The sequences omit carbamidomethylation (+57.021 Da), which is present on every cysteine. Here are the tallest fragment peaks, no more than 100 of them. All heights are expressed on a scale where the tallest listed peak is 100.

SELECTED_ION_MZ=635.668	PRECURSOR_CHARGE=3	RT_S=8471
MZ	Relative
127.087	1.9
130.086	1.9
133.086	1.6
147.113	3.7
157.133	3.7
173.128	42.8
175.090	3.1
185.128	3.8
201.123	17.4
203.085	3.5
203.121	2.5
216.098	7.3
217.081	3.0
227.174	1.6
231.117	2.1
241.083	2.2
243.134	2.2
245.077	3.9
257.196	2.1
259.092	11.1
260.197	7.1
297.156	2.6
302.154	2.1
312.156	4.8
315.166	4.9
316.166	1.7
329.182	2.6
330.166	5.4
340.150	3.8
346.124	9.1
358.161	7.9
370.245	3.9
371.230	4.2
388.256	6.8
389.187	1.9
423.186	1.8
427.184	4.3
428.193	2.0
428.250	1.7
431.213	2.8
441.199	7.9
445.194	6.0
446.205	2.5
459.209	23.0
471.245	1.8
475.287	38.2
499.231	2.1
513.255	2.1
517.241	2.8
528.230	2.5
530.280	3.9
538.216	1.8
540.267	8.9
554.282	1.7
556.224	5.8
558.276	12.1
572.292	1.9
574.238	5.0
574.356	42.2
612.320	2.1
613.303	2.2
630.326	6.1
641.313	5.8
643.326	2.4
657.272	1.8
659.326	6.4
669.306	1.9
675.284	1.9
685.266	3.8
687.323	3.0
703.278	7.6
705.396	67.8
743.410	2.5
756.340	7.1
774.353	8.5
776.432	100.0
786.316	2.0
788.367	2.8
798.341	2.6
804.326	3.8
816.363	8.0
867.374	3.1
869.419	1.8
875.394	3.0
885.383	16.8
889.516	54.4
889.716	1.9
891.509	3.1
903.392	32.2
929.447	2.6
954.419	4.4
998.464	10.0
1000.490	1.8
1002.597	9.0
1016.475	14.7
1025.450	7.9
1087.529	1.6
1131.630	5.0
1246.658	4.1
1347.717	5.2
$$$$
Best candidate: SIEEVTDEILAMVSQIK
Estimated confidence: almost certain, 99%
Modifications: none | Molecular formula: C82H141N19O30S | Calculated mass: 1903.9812 Da | Explained intensity: 84% | Backbone bonds with an ion: 15 of 16 | Observed mass: 1903.982 Da | Stretches of unproven order: S1-I2
Ion assignments: y(1) = 147.113, y(2) = 260.197, y(3) = 388.256, y(4) = 475.287, y(5) = 574.356, y(6) = 705.396, y(7) = 776.432, y(8) = 889.516, y(9) = 1002.597, y(12) = 1347.717, b(2) = 201.123, b(3) = 330.166, b(4) = 459.209, b(5) = 558.276, b(6) = 659.326, b(7) = 774.353, b(8) = 903.392, b(9) = 1016.475, y(1)-17 = 130.086, y(3)-18 = 370.245, y(3)-17 = 371.230, b(3)-18 = 312.156, b(4)-18 = 441.199, b(5)-18 = 540.267, b(6)-18 = 641.313, b(7)-18 = 756.340, b(8)-18 = 885.383, b(9)-18 = 998.464, a(2) = 173.128, a(4) = 431.213, a(5) = 530.280, a(8) = 875.394, int. LA-28 = 157.133, int. AM-28 = 175.090, int. LA = 185.128, int. AM = 203.085, int. MV-28 = 203.121, int. SQ = 216.098, int. TD = 217.081, int. IL = 227.174, int. MV = 231.117, int. EE-18 = 241.083, int. IE = 243.134, int. DE = 245.077, int. EE = 259.092, int. VSQ-18 = 297.156, int. AMV = 302.154, int. VSQ = 315.166, int. LAM = 316.166, int. SQI = 329.182, int. EEV-18 = 340.150, int. TDE = 346.124, int. EEV = 358.161, int. AMVS = 389.187, int. VSQI = 428.250, int. EVTD = 445.194, int. MVSQ = 446.205, int. IEEV = 471.245

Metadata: The specimen is from Staphylococcus aureus. The study asks how Staphylococcus aureus maintains population fitness in stationary phase after growth with excess glucose, proposing that acetate-induced protein damage triggers ClpXP-dependent cell death by degrading antioxidant capacity. Proteomes of a clpP mutant and wild type were compared in stationary phase, with three biological replicates per group. Protein cleavage by trypsin. Instrument for these spectra: Orbitrap Fusion Lumos.